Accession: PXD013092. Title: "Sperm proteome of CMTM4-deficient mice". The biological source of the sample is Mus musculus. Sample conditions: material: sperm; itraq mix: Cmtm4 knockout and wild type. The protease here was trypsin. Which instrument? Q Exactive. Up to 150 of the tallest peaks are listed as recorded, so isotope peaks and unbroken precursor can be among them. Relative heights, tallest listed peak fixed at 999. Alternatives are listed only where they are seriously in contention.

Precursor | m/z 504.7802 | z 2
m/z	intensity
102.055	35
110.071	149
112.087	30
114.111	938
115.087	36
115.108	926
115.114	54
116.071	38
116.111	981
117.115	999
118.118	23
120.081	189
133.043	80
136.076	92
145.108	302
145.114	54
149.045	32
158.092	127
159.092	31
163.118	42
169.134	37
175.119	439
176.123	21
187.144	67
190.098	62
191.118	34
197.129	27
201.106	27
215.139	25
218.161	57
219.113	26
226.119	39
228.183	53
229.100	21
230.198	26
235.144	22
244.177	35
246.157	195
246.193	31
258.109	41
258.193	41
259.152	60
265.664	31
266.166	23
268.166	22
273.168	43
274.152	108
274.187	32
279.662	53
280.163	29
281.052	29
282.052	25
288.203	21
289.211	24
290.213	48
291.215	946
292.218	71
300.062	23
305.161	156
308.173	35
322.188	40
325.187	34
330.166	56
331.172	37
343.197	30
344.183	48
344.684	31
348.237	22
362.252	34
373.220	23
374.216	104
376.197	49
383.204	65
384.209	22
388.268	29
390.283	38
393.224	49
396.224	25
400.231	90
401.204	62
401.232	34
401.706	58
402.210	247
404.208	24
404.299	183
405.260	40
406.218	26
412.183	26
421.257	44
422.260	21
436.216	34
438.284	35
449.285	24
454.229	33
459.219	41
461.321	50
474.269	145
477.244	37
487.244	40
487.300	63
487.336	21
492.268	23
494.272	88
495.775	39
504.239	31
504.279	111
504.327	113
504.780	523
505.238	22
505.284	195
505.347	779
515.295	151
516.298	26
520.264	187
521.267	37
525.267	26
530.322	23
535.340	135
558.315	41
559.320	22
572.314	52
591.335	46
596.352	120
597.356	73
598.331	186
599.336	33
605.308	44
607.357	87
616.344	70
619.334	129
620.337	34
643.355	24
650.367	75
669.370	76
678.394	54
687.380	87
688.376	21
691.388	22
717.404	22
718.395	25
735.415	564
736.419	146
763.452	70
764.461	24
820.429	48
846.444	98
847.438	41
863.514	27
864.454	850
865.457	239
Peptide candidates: {"(itraq4)-EGALTAFR": "very likely"}
Modified residues: an iTRAQ 4-plex tag on the N-terminus
Formula: C42[13C]3H73N12[15N]O13
Calculated mass: 1007.5522 Da
Mass error: -6.3 ppm
Bonds covered: 7 of 7
Organism: Mus musculus
Fragment assignments: 175.12 = y1, 322.19 = y2, 393.22 = y3, 494.27 = y4, 607.36 = y5, 678.39 = y6, 735.42 = y7, 274.15 = b1, 402.21 = b3, 515.30 = b4, 616.34 = b5, 687.38 = b6, 158.09 = y1-NH3, 305.16 = y2-NH3, 376.20 = y3-NH3, 477.24 = y4-NH3, 717.40 = y7-H2O, 718.40 = y7-NH3, 598.33 = b5-H2O, 669.37 = b6-H2O, 246.16 = a1, 374.22 = a3, 487.30 = a4, 495.78 = parent-H2O(2+), 504.78 = parent(2+), 343.20 = int. GALT, 102.06 = imm. E, 112.09 = imm. R-NH3, 120.08 = imm. F, 145.11 = intact tag, 114.11 = reporter, 115.11 = reporter, 115.11 = reporter, 116.11 = reporter, 117.12 = reporter, 118.12 = reporter 13C, 176.12 = y1 13C, 505.28 = parent(2+) 13C, 516.30 = b4 13C, 599.34 = b5-H2O 13C, 736.42 = y7 13C